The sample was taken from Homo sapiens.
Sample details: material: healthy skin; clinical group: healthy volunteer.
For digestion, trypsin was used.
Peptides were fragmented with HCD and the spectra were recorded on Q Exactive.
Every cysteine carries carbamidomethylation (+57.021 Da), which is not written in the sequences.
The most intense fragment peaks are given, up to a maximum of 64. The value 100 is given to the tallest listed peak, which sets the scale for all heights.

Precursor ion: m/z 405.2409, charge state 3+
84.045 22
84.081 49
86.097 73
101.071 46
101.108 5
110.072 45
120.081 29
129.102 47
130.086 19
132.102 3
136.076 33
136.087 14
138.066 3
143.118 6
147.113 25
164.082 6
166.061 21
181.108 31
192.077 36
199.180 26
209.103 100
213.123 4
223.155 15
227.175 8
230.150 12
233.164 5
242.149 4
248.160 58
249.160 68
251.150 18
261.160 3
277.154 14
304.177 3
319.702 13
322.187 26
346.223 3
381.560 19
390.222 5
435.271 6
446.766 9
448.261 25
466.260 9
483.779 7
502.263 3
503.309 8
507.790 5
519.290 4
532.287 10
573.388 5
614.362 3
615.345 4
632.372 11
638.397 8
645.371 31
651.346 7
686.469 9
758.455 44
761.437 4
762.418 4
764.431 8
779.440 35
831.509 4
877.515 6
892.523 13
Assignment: AHLLFLRDTK [secure, 99%]
PTMs: none
Elemental formula: C56H92N16O14
Error: +2.5 ppm
Matched intensity: 62%
Bonds covered: 8 of 9
Taxon: Homo sapiens
Precursor neutral mass: 1212.701 Da
Stretches of unproven order: R7-D8
Annotated peaks: 84.081 K-NH3 immonium; 86.097 L/I immonium; 101.108 K immonium; 110.072 H immonium; 120.081 F immonium; 129.102 y1-H2O; 130.086 y1-NH3; 147.113 y1; 181.108 a2; 199.180 int. LL-CO; 209.103 b2; 223.155 int. HL-CO; 227.175 int. LL; 230.150 y2-H2O; 233.164 int. LF-CO; 248.160 y2; 251.150 int. HL; 261.160 int. LF; 304.177 b3-H2O; 322.187 b3; 381.560 y9 3+; 390.222 y6 2+; 435.271 b4; 446.766 y7 2+; 483.779 b8 2+; 502.263 y4-NH3; 503.309 y8 2+; 519.290 y4; 532.287 int. FLRD; 614.362 y5-H2O; 615.345 y5-NH3; 632.372 y5; 761.437 y6-H2O; 762.418 y6-NH3; 779.440 y6; 892.523 y7